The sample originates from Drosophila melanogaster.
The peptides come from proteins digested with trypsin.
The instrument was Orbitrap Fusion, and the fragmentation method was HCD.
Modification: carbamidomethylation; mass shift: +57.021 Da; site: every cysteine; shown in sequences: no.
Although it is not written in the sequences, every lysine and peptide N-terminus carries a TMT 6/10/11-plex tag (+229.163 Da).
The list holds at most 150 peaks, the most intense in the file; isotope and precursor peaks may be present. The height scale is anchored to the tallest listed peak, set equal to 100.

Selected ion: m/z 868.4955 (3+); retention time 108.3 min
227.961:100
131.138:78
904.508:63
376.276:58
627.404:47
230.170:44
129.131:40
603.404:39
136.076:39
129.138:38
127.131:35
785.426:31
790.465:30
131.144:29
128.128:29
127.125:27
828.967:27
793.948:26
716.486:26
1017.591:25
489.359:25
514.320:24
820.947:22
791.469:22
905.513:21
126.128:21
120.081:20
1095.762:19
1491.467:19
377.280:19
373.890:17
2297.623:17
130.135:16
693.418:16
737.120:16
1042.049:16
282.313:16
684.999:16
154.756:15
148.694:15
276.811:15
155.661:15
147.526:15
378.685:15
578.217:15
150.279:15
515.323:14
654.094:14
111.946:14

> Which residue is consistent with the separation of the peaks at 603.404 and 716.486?
The gap comes to 113.082. The residue that fits is leucine or isoleucine (L/I), residue mass 113.084.

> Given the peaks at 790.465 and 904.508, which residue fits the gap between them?
The observed gap, 114.043, agrees with the residue mass of asparagine (N), 114.043.

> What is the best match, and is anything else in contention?
GVQLYNLIDDDGELLLNLK (0.99)

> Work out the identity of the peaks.
mz,ion
131.14,tag reporter
904.51,b6
376.28,y1
627.40,b4
230.17,intact tag
129.13,tag reporter
603.40,y3
136.08,immonium Y
129.14,tag reporter
127.13,tag reporter
785.43,y12-NH3²⁺
790.47,b5
131.14,tag reporter
128.13,tag reporter
127.13,tag reporter
793.95,y12²⁺
716.49,y4
1017.59,b7
489.36,y2
514.32,b3
791.47,b5 13C
905.51,b6 13C
126.13,tag reporter
377.28,y1 13C
130.14,tag reporter
515.32,b3 13C

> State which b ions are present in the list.
b3, b4, b5, b6 and b7.

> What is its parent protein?
RH45522p (Dmel\CG15927, Q9VYN0), residues 91 to 109.

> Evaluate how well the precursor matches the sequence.
Calculation gives m/z 868.4947, hence an error of +0.9 ppm.